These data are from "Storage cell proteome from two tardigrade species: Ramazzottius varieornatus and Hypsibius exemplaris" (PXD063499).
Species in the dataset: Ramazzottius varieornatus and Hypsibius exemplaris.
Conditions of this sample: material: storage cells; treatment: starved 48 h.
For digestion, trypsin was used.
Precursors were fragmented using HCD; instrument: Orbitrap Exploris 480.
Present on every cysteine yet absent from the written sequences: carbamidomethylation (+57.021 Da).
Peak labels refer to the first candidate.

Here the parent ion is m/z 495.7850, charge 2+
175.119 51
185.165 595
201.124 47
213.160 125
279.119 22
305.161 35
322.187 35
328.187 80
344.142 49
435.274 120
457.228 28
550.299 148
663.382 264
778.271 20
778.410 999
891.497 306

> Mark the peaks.
778.410 -> y_6 | 185.165 -> a_2 | 891.497 -> y_7 | 663.382 -> y_5 | 550.299 -> y_4 | 213.160 -> b_2 | 435.274 -> y_3 | 328.187 -> b_3 | 175.119 -> y_1 | 322.187 -> y_2 | 305.161 -> y_2-NH3 | 457.228 -> int(LDID)

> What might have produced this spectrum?
1) VLDIDLFR (high, 98%)